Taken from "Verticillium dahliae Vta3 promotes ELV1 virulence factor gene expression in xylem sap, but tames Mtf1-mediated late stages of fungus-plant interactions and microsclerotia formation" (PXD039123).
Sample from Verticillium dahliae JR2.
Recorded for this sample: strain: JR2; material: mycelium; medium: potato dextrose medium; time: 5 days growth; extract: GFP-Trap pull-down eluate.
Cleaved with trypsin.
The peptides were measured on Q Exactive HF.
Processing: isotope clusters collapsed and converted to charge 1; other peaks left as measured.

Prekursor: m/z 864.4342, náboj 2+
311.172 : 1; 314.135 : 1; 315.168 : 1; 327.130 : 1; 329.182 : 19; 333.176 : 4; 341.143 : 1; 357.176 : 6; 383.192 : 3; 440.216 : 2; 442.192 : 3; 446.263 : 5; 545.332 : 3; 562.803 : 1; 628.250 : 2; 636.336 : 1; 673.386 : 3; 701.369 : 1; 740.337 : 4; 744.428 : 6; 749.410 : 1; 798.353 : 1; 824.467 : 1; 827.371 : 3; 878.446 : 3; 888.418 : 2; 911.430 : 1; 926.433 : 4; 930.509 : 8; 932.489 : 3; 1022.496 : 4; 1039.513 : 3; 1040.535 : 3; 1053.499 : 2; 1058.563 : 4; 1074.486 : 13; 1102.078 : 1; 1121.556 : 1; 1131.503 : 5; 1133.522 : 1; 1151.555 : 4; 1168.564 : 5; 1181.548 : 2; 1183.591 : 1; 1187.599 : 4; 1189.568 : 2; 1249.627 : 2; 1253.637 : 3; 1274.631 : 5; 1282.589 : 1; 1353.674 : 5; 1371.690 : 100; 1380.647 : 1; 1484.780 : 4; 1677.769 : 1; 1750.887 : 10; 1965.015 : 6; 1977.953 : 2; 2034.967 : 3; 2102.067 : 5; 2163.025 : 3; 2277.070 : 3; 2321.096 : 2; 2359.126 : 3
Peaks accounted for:
314.14 → PSE internal
315.17 → y2-H2O
329.18 → a4
333.18 → y2
357.18 → b4
442.19 → PSEQ internal
446.26 → y3
545.33 → y4
673.39 → y5
744.43 → y6
798.35 → b8
930.51 → y7
1040.54 → y8-H2O
1058.56 → y8
1187.60 → y9
1274.63 → y10
1282.59 → b12
1353.67 → y11-H2O
1371.69 → y11
1484.78 → y12
Proposed peptide: GADIPSEQWAQVIE[Carbamidomethyl]K
Confidence: 0.60
Other possibilities: GADIPSEQWAQVIEK[Carbamidomethyl] (0.15); something else (0.25)
Same sequence; the site is what is uncertain.